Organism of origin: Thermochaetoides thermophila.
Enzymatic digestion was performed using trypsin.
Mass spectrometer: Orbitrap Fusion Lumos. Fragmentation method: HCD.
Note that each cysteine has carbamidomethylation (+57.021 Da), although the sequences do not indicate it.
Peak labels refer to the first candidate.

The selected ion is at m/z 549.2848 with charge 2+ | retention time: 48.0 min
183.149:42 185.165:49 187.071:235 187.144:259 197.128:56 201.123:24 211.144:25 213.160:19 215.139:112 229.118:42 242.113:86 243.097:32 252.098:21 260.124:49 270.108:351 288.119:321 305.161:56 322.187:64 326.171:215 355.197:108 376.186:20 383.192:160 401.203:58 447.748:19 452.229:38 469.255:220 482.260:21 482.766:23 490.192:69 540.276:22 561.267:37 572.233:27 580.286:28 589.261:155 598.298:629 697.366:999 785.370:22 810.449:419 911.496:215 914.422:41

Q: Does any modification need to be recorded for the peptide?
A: Nope.

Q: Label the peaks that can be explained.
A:
mz,ion
185.165,int LV-CO
187.071,b2
187.144,int TL-CO
197.128,int TL-H2O
201.123,int VE-CO
213.160,int LV
215.139,int TL
229.118,int VE
260.124,a3
270.108,b3-H2O
288.119,b3
305.161,y2-NH3
322.187,y2
376.186,int VEF
383.192,b4-H2O
401.203,b4
452.229,y3-NH3
469.255,y3
482.260,b5-H2O
482.766,y8-H2O²⁺
540.276,precursor-H2O²⁺
580.286,y4-H2O
598.298,y4
697.366,y5
810.449,y6
911.496,y7

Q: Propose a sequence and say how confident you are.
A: DATLVEFFR, probability 0.99

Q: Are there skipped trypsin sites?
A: No missed cleavages.

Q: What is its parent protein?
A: Fatty acid oxygenase-like protein (CTHT_0019380, G0S322, Chaetomium thermophilum), residues 1037 to 1045.

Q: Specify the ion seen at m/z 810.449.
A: At m/z 810.449 the ion is y6, which denotes the last 6 residues (LVEFFR), charge 1+.

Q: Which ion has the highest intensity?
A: Assignment for m/z 697.366: y5, i.e. the last 5 residues (VEFFR), charge 1+.